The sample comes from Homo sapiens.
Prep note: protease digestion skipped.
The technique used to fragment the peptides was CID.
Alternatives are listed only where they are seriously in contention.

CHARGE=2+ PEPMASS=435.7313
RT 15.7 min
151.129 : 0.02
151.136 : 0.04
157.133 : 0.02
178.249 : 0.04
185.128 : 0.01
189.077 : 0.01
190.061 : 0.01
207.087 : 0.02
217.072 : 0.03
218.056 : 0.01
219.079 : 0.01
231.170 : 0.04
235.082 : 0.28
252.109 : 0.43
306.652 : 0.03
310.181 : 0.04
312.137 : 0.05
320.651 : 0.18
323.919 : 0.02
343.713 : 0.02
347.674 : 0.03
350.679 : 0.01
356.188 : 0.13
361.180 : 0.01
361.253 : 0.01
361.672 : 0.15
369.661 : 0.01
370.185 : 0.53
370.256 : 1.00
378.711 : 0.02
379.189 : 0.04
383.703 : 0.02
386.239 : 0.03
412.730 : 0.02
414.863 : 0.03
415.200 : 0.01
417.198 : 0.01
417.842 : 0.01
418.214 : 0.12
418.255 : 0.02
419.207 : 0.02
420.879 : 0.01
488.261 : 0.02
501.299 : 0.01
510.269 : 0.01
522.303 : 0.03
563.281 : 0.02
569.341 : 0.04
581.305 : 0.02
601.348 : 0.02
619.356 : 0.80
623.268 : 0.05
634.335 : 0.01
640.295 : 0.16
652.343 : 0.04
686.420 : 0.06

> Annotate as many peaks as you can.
{"y2 +VL": 231.170, "y5 +PGH": 522.303, "y6 +P": 619.356, "y6^2+": 310.181, "y7^2+ +H": 378.711, "b2 +NH": 252.109, "b6": 640.295, "b6^2+": 320.651, "b7^2+ +V": 370.185, "b2-NH3": 235.082, "b6-NH3": 623.268, "b6-NH3^2+": 312.137, "b7-H2O^2+": 361.180, "b7-NH3^2+": 361.672, "int PPGHV": 488.261}

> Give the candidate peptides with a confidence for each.
1. NHPPGHVL 98%

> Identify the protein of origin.
HAUS augmin-like complex subunit 5 (HAUS5, O94927), residues 237 to 244.